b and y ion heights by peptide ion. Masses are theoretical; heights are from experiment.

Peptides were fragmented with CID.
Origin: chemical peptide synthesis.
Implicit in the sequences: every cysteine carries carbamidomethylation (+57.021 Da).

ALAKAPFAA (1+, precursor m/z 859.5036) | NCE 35
<peaks>
[770.4559,100] (b8+),
[455.2976,73] (b5+),
[384.2605,21] (b4+),
[699.4188,16] (b7+),
[476.2504,15] (y5+),
[604.3453,13] (y6+),
[675.3824,10] (y7+),
[405.2133,7] (y4+),
[788.4665,6] (y8+),
[552.3504,2] (b6+),
[256.1656,1] (b3+),
[308.1605,1] (y3+)
</peaks>

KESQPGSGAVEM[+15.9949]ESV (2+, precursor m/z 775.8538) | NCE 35
<peaks>
[1078.4722,100] (y11+),
[717.3143,38] (b14++),
[941.4687,35] (b10+),
[473.2354,32] (b4+),
[673.7983,20] (b13++),
[714.3417,18] (b7+),
[1070.5112,17] (b11+),
[610.2389,15] (y5+),
[842.4003,13] (b9+),
[709.3073,12] (y6+),
[837.3658,10] (y8+),
[1217.5466,9] (b12+),
[481.1963,8] (y4+),
[627.3097,6] (b6+),
[609.2770,5] (b12++),
[924.3979,5] (y9+),
[1206.5306,4] (y12+),
[258.1448,3] (b2+),
[981.4194,3] (y10+),
[1293.5627,3] (y13+),
[345.1768,3] (b3+),
[1346.5892,3] (b13+),
[570.2882,2] (b5+),
[334.1609,2] (y3+),
[471.2380,1] (b10++),
[386.1852,1] (b8++),
[1422.6053,1] (y14+),
[780.3444,1] (y7+),
[1433.6213,1] (b14+)
</peaks>

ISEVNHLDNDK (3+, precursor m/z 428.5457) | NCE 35
<peaks>
[585.7729,100] (y10++),
[542.2569,38] (y9++),
[201.1234,6] (b2+),
[477.7356,6] (y8++),
[491.2096,2] (y4+),
[604.2937,1] (y5+),
[376.1827,1] (y3+),
[371.1799,1] (y6++),
[340.6718,1] (b6++),
[569.2622,1] (b10++),
[397.2138,1] (b7++),
[147.1128,1] (y1+),
[511.7487,1] (b9++),
[454.7273,1] (b8++),
[330.1660,1] (b3+),
[680.3362,1] (b6+),
[855.3955,1] (y7+),
[741.3526,1] (y6+),
[302.6505,1] (y5++),
[246.1084,1] (y4++),
[262.1397,1] (y2+),
[954.4639,1] (y8+),
[908.4472,1] (b8+),
[429.2344,1] (b4+),
[793.4203,1] (b7+)
</peaks>

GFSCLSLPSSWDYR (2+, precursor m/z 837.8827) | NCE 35
<peaks>
[910.4053,100] (y7+),
[765.3600,24] (b7+),
[1110.5215,19] (y9+),
[1023.4894,13] (y8+),
[639.2885,6] (y4+),
[652.2759,4] (b6+),
[1223.6055,4] (y10+),
[565.2439,4] (b5+),
[338.1823,3] (y2+),
[1337.5830,3] (b12+),
[726.3206,2] (y5+),
[453.2092,2] (y3+),
[735.8377,2] (y12++),
[813.3526,2] (y6+),
[1222.5562,2] (b11+),
[1036.4768,2] (b10+),
[692.3217,2] (y11++),
[1500.6464,1] (b13+),
[809.3719,1] (y13++),
[452.1598,1] (b4+),
[949.4448,1] (b9+),
[862.4128,1] (b8+),
[1383.6361,1] (y11+),
[612.3064,1] (y10++),
[292.1292,1] (b3+),
[1470.6682,1] (y12+),
[512.2484,1] (y8++)
</peaks>

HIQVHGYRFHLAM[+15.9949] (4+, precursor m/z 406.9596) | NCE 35
<peaks>
[487.2617,100] (b12+++),
[425.8880,21] (b10+++),
[638.3283,10] (b10++),
[166.0532,9] (y1+),
[478.2773,5] (b4+),
[496.5907,4] (y12+++),
[350.1744,3] (y3+),
[308.1717,3] (b5++),
[237.0903,3] (y2+),
[505.7475,2] (y8++),
[379.2088,1] (b3+),
[574.2769,1] (y9++),
[383.1870,1] (y9+++),
[694.8704,1] (b11++),
[251.1503,1] (b2+),
[569.7989,1] (b9++),
[380.2017,1] (b9+++),
[336.6824,1] (b6++),
[331.1789,1] (b8+++),
[458.8960,1] (y11+++),
[615.3362,1] (b5+),
[279.1452,1] (b7+++),
[418.2141,1] (b7++),
[416.2098,1] (y10+++),
[634.3018,1] (y5+),
[687.8404,1] (y11++),
[496.2647,1] (b8++),
[317.6545,1] (y5++),
[395.7051,1] (y6++),
[318.4936,1] (y7+++),
[244.1203,1] (y4++),
[672.3576,1] (b6+),
[1010.4877,1] (y8+),
[264.1391,1] (y6+++),
[835.4210,1] (b7+),
[790.4028,1] (y6+),
[1138.5905,1] (b9+),
[730.3889,1] (b12++),
[190.1080,1] (b3++),
[126.0788,1] (b2++),
[953.4662,1] (y7+)
</peaks>

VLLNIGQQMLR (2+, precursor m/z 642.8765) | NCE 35
<peaks>
[732.3821,100] (y6+),
[536.8002,65] (y9++),
[553.3708,36] (b5+),
[959.5091,35] (y8+),
[1072.5931,21] (y9+),
[845.4662,20] (y7+),
[547.3021,15] (y4+),
[440.2867,14] (b4+),
[593.3423,11] (y10++),
[419.2435,11] (y3+),
[675.3607,11] (y5+),
[1110.6340,10] (b10+),
[213.1598,10] (b2+),
[423.2367,7] (y7++),
[610.3923,7] (b6+),
[326.2438,6] (b3+),
[288.2030,6] (y2+),
[866.5094,5] (b8+),
[480.2582,4] (y8++),
[997.5499,4] (b9+),
[738.4509,3] (b7+),
[1185.6772,1] (y10+),
[338.1840,1] (y5++),
[366.6947,1] (y6++)
</peaks>

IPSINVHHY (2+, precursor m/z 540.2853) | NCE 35
<peaks>
[483.7432,100] (y8++),
[449.7483,33] (b8++),
[435.2169,21] (y7++),
[898.4894,21] (b8+),
[869.4265,16] (y7+),
[761.4304,12] (b7+),
[182.0812,11] (y1+),
[669.3104,11] (y5+),
[319.1401,10] (y2+),
[411.2602,7] (b4+),
[456.1990,6] (y3+),
[966.4792,5] (y8+),
[782.3944,4] (y6+),
[211.1441,3] (b2+),
[298.1761,3] (b3+),
[525.3031,3] (b5+),
[555.2674,3] (y4+),
[624.3715,2] (b6+),
[391.7008,1] (y6++),
[381.2189,1] (b7++),
[335.1588,1] (y5++),
[278.1373,1] (y4++)
</peaks>

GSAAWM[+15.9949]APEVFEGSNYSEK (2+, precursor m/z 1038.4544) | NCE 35
<peaks>
[1385.6219,100] (y12+),
[1456.6591,49] (y13+),
[1060.4581,38] (y9+),
[895.3905,28] (y15++),
[1016.4506,23] (b10+),
[913.3898,21] (y8+),
[784.3472,21] (y7+),
[691.2868,19] (b7+),
[1603.6945,18] (y14+),
[1159.5266,10] (y10+),
[620.2497,9] (b6+),
[1292.5616,8] (b12+),
[930.9091,8] (y16++),
[1163.5190,8] (b11+),
[640.2937,6] (y5+),
[966.4276,5] (y17++),
[917.3822,5] (b9+),
[363.1874,5] (y3+),
[526.2507,4] (y4+),
[473.2143,4] (b5+),
[788.3396,4] (b8+),
[727.3257,4] (y6+),
[1713.7213,4] (b16+),
[728.8332,3] (y13++),
[1288.5692,3] (y11+),
[1789.7738,3] (y15+),
[1436.6151,3] (b14+),
[693.3146,3] (y12++),
[1550.6581,2] (b15+),
[1349.5830,2] (b13+),
[1929.7960,2] (b18+),
[1800.7534,1] (b17+),
[1931.8480,1] (y17+),
[580.2669,1] (y10++),
[644.7882,1] (y11++),
[1860.8109,1] (y16+)
</peaks>

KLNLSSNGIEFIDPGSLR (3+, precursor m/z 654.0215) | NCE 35
<peaks>
[644.3362,100] (y6+),
[529.3093,79] (y5+),
[716.3776,62] (b13++),
[602.3220,53] (y11++),
[757.4203,28] (y7+),
[904.4887,20] (y8+),
[927.5258,19] (b9+),
[452.7480,16] (y8++),
[1056.5684,14] (b10+),
[265.1583,14] (y5++),
[1033.5312,14] (y9+),
[517.2693,13] (y9++),
[814.4418,10] (b8+),
[643.3774,9] (b6+),
[464.2665,8] (b9++),
[859.9390,8] (y16++),
[1203.6368,7] (y11+),
[432.2565,6] (y4+),
[469.3133,6] (b4+),
[793.4147,5] (b15++),
[746.3755,4] (y14++),
[288.2030,4] (y2+),
[375.2350,4] (y3+),
[658.8641,4] (b12++),
[836.9307,4] (b16++),
[407.7245,3] (b8++),
[379.2138,3] (y7++),
[659.3435,3] (y12++),
[893.4727,3] (b17++),
[1431.7478,3] (b13+),
[573.8113,2] (y10++),
[802.9175,2] (y15++),
[764.9039,2] (b14++),
[916.4811,2] (y17++),
[1146.6154,1] (y10+),
[356.2292,1] (b3+),
[242.1863,1] (b2+),
[235.1603,1] (b4++),
[322.1923,1] (b6++),
[322.6718,1] (y6++),
[1316.7208,1] (b12+),
[1317.6797,1] (y12+)
</peaks>

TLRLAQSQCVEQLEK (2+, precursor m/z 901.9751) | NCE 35
<peaks>
[1286.6521,100] (b11+),
[1157.6095,78] (b10+),
[1414.7107,52] (b12+),
[683.4199,48] (b6+),
[1527.7948,43] (b13+),
[1656.8374,40] (b14+),
[1120.5303,31] (y9+),
[646.3406,28] (y5+),
[517.2527,25] (y8++),
[517.2980,25] (y4+),
[1058.5411,21] (b9+),
[770.4519,21] (b7+),
[371.2401,17] (b3+),
[555.3613,15] (b5+),
[1432.7101,15] (y12+),
[484.3242,14] (b4+),
[1319.6260,14] (y11+),
[389.2395,14] (y3+),
[764.4011,13] (b13++),
[1248.5889,13] (y10+),
[643.8297,12] (b11++),
[707.8590,12] (b12++),
[745.4091,8] (y6+),
[1033.4983,7] (y8+),
[828.9223,7] (b14++),
[560.7688,6] (y9++),
[529.7742,5] (b9++),
[579.3084,4] (b10++),
[276.1554,4] (y2+),
[624.7981,4] (y10++),
[905.4397,3] (y7+),
[385.7296,2] (b7++),
[851.4512,2] (y14++),
[660.3167,1] (y11++),
[1588.8112,1] (y13+)
</peaks>